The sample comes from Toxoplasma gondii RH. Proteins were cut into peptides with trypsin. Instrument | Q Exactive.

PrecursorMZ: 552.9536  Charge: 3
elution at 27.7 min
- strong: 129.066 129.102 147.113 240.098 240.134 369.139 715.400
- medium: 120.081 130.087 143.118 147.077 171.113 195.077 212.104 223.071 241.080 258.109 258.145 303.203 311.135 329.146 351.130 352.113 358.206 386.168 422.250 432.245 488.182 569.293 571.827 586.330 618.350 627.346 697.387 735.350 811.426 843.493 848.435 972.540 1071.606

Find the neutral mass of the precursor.
1655.839 Da. Working: subtract the proton mass 1.00728 from the m/z, then multiply by 3.

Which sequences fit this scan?
EQEQAVEKPSVEGVK, 99%

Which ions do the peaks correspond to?
y1-H2O 129.102; y1-NH3 130.087; int. AV-CO 143.118; y1 147.113; int. AV 171.113; b2-H2O 240.098; int. EK-H2O 240.134; b2-NH3 241.080; b2 258.109; int. EK 258.145; y3 303.203; int. EQA-H2O 311.135; int. EQA 329.146; y7 2+ 358.206; b3-H2O 369.139; int. QEQ 386.168; y8 2+ 422.250; y4 432.245; int. PSVEGV 569.293; y11 2+ 571.827; y6 618.350; y12-NH3 2+ 627.346; y7-H2O 697.387; y7 715.400; y8 843.493; y9 972.540; y10 1071.606

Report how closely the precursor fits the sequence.
The computed m/z is 552.9528; the error is therefore +1.4 ppm.